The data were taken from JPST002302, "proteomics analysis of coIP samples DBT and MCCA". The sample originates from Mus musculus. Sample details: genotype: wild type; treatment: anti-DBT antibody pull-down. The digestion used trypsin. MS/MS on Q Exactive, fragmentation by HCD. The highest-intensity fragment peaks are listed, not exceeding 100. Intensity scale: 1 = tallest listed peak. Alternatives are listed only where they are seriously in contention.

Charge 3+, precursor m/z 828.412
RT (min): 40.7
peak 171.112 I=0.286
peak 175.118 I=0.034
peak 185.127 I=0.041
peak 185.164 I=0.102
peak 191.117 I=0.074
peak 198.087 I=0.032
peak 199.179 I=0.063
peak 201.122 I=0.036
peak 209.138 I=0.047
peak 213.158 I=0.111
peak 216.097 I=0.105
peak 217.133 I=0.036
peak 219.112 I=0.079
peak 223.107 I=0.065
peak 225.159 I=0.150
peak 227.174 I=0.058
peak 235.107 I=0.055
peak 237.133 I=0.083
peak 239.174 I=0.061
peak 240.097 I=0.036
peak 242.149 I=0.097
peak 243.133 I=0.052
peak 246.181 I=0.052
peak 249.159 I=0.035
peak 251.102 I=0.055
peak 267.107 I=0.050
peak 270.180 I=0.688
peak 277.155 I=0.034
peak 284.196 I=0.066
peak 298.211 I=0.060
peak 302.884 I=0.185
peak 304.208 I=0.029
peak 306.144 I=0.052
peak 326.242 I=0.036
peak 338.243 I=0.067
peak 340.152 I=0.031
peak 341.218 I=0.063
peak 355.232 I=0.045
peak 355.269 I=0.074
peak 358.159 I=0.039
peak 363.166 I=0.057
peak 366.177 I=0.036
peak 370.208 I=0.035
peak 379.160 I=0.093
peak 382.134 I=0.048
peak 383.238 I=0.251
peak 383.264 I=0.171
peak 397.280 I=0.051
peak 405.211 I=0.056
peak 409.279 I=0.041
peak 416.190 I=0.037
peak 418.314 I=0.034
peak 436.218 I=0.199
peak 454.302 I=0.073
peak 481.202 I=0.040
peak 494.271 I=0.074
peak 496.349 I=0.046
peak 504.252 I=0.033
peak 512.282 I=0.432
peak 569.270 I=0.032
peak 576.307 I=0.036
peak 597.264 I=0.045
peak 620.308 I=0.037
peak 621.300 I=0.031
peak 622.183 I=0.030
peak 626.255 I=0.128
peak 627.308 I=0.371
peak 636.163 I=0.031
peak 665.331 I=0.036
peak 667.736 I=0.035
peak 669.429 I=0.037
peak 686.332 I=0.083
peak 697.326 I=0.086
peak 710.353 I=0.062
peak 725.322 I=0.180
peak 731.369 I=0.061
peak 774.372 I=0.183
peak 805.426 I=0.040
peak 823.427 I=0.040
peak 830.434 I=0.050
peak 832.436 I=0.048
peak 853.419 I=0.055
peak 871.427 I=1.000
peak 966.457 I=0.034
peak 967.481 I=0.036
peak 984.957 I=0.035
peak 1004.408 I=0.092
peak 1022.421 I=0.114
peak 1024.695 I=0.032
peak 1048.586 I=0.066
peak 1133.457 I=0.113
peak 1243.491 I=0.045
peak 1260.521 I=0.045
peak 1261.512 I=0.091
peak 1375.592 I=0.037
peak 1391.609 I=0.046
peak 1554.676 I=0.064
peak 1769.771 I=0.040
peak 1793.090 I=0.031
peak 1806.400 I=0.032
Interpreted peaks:
- y2 +VK, 246.181
- y3 +H, 383.238
- y4 +E, 512.282
- y5 +D, 627.308
- y6 +F, 774.372
- y7 +P, 871.427
- y7++, 436.218
- y8 +C(+47.98), 1022.421
- y11 +LQQ, 1391.609
- y12 +Y, 1554.676
- y14 +SQ, 1769.771
- b2 +GL, 171.112
- b3 +V, 270.180
- b4 +L, 383.264
- b5 +I, 496.349
- y4-H2O, 494.271
- y7-H2O, 853.419
- y8-H2O, 1004.408
- y9-NH3, 1133.457
- y10-H2O, 1260.521
- y10-NH3, 1261.512
- a4, 355.269
- int(IA), 185.127
- int(LV-CO), 185.164
- int(AF-CO), 191.117
- int(SQ-H2O), 198.087
- int(LI-CO), 199.179
- int(HV-CO), 209.138
- int(LV), 213.158
- int(SQ), 216.097
- int(AF), 219.112
- int(LI), 227.174
- int(FS), 235.107
- int(HV), 237.133
- int(LQ), 242.149
- int(YL-CO), 249.159
- int(EH), 267.107
- int(YL), 277.155
- int(LIA), 298.211
- int(AFS), 306.144
- int(LVL), 326.242
- int(FSQ), 363.166
- int(EHV), 366.177
- int(LQQ), 370.208
- int(SQY), 379.160
- int(DEH), 382.134
- int(VLIA), 397.280
- int(QYL), 405.211
- int(DEHV), 481.202
- int(PFDEH), 626.255
- int(PFDEHV), 725.322
Ranking:
- GLVLIAFSQYLQQC(+47.98)PFDEHVK, 90%
Mods: trioxidation on C14 | Formula: C113H171N27O34S | Monoisotopic mass: 2482.2202 Da | Explained intensity: 72% | Bonds covered: 14 of 20 | Organism: Bos taurus | Neutral mass: 2482.214 Da | Order taken from the database: G1-L2, A6-F7, S8-Q9, L11-Q13, V20-K21